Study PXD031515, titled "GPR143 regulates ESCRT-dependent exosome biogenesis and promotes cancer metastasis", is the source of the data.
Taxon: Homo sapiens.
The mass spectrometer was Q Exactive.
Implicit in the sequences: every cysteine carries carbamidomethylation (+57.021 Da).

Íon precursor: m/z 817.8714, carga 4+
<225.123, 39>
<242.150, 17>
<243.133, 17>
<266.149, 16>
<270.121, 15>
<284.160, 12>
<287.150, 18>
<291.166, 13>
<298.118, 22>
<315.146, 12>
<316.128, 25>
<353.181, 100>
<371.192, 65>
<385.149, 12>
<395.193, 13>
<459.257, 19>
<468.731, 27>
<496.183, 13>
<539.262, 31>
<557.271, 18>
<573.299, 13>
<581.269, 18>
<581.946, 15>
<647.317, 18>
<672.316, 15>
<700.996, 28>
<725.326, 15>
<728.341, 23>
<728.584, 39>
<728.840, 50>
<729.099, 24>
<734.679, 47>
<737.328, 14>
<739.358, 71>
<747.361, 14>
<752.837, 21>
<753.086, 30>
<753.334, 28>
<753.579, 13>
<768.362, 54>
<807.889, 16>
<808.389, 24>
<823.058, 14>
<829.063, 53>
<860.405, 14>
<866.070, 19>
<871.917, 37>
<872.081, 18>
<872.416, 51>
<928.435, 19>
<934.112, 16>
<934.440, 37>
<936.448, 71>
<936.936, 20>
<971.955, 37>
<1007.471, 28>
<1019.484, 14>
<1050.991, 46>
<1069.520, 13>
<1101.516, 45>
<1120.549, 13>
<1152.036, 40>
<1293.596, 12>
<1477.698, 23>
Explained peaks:
225.123 b2-H2O
242.150 int IQ
243.133 b2
287.150 y6++
291.166 y3
298.118 int WE-H2O
315.146 int QW
316.128 int WE
353.181 b3-H2O
371.192 b3
459.257 y5
468.731 y9++
539.262 b4-H2O
557.271 b4
573.299 y6
647.317 y12++
700.996 y21+++
725.326 y27++++
734.679 y22+++
739.358 y14++
768.362 y23+++
807.889 y15++
808.389 y15++ iso1
871.917 y17++
872.416 y17++ iso1
936.448 y9
971.955 y19++
1007.471 y20++
1019.484 y10-CH4SO
1050.991 y21++
1069.520 y22-CH4SO++
1101.516 y22++
1152.036 y23++
1477.698 y14
Top hit: EIQWES(+79.97)LTTSAAEGAHPSPLM(+15.99)PHENPASGK - highly likely, 90%; alternatively EIQWESLT(+79.97)TSAAEGAHPSPLM(+15.99)PHENPASGK - less likely, 5%
The site of the modification is ambiguous.
Modified residues: phosphorylation on S6 and oxidation on M21
Calculated monoisotopic mass: 3267.4544 Da
Mass error: +0.6 ppm
Backbone bonds with an ion: 16 of 29
Source protein: G-protein coupled receptor 143 (GPR143, P51810)
Protein's organism: Homo sapiens